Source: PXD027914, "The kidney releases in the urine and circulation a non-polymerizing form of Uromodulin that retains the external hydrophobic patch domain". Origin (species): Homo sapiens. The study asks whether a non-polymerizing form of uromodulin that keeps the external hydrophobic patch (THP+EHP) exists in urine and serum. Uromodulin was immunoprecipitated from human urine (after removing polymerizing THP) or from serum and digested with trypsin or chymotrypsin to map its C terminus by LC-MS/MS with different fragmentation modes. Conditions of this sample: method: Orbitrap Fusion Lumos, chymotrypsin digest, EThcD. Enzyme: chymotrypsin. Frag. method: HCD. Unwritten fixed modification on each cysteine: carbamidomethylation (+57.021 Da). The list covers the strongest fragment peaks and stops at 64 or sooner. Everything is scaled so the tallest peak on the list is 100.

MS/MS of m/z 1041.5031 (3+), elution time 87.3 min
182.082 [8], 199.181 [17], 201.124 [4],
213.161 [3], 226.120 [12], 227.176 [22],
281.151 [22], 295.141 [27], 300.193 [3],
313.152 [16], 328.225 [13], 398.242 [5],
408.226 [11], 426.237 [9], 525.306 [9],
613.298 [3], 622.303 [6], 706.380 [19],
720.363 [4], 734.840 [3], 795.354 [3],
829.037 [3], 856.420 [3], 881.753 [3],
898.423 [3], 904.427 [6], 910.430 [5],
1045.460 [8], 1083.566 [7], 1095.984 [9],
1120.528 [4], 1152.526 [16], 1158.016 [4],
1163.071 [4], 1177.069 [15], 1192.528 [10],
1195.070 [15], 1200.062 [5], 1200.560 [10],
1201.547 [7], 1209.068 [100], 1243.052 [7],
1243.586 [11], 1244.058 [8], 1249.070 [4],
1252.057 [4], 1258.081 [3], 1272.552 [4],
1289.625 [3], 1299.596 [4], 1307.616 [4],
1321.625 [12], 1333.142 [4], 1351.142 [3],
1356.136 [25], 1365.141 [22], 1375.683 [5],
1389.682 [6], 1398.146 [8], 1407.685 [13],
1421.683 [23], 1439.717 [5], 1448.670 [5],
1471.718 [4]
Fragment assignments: b20 2+ 1209.068, PQS-H2O internal 295.141, b23-H2O 2+ 1356.136, b24 2+ 1421.683, y2 281.151, b2 227.176, b23 2+ 1365.141, y6 706.380, a2 199.181, PQS internal 313.152, b19 2+ 1152.526, b3 328.225, PQ internal 226.120, b22 2+ 1321.625, b20-NH3 2+ 1200.560, LPQS internal 426.237, PQSIV internal 525.306, y1 182.082, y23 2+ 1398.146, b9 1083.566, b10 2+ 622.303, b20-H2O 2+ 1200.062, y24 2+ 1448.670, b12 1439.717, b12 2+ 720.363, SI internal 201.124, IV internal 213.161, b15 2+ 856.420, b10-H2O 2+ 613.298, SIV internal 300.193
Peptide call: ILTPENRCVCPVSNAM[Oxidation]CRELPQSIVY
Certainty: 90%
Could also be: none
Modifications: oxidation on M16
Precursor mass error: +1.8 ppm
Explained intensity: 68%
Backbone bonds with an ion: 12 of 25
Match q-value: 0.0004
Taxon: Homo sapiens
Precursor neutral mass: 3121.487 Da
Order not shown by the fragments: P4-V9, P11-V12, S13-A15, M16-E19, P21-Q22